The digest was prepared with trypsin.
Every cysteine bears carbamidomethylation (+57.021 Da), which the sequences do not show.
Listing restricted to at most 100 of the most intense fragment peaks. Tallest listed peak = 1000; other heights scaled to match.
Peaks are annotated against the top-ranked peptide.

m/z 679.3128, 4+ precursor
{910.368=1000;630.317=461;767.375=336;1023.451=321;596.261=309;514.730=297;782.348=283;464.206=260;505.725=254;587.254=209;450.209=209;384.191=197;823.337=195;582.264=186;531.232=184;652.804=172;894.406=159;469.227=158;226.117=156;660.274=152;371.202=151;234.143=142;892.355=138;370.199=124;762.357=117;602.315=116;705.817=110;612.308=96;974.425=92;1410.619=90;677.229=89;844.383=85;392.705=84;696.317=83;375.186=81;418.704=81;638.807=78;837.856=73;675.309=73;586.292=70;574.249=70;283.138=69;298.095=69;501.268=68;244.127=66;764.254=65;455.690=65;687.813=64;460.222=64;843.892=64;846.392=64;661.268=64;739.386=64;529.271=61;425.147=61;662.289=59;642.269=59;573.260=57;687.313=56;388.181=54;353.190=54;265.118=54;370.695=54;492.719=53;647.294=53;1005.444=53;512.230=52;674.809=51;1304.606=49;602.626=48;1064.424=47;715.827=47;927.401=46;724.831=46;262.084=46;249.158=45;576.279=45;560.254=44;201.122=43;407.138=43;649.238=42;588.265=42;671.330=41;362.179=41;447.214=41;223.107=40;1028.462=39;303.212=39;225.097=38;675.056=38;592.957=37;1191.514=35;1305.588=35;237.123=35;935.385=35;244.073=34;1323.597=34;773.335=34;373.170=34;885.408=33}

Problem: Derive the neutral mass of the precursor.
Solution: Taking the proton mass 1.00728 off the m/z and then multiplying by 4 gives 2713.222 Da.

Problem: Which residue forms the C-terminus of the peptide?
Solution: K = lysine.

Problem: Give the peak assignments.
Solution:
  201.122 int(IS)
  225.097 int(HS)
  234.143 y2
  237.123 int(TY-CO)
  244.073 int(CT-H2O)
  244.127 int(DK)
  262.084 int(CT)
  265.118 int(TY)
  298.095 int(HC)
  353.190 y3-H2O
  371.202 y3
  373.170 int(PSTS)
  375.186 b7-H2O^2
  384.191 b7^2
  388.181 int(SGDK)
  407.138 int(CTY-H2O)
  425.147 int(CTY)
  455.690 y7^2
  464.206 b8^2
  505.725 b9-H2O^2
  512.230 y8^2
  514.730 b9^2
  529.271 b5
  531.232 y4
  576.279 y9^2
  587.254 b10-H2O^2
  596.261 b10^2
  612.308 b6-H2O
  630.317 b6
  642.269 y5-H2O
  652.804 b11^2
  660.274 y5
  674.809 precursor-H2O^4
  675.056 precursor-NH3^4
  675.309 precursor-NH3^4 isotope
  687.313 b12-H2O^2
  687.813 b12-NH3^2
  696.317 b12^2
  705.817 y12^2
  715.827 b13-H2O^2
  724.831 b13^2
  739.386 a7
  762.357 y13^2
  767.375 b7
  773.335 b14-H2O^2
  782.348 b14^2
  823.337 y6
  843.892 y14^2
  846.392 b15^2
  885.408 y15-H2O^2
  892.355 y7-H2O
  894.406 y15^2
  910.368 y7
  927.401 b8
  974.425 y16^2
  1005.444 y8-H2O
  1023.451 y8
  1028.462 b9
  1191.514 b10
  1304.606 b11
  1305.588 y11-H2O
  1323.597 y11
  1410.619 y12

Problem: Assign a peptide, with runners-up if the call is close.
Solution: RPSTSTHCTYISGDKISYECHSK (0.99)

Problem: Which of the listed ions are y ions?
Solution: y2, y3, y4, y5, y6, y7, y8, y9, y11, y12, y13, y14, y15 and y16.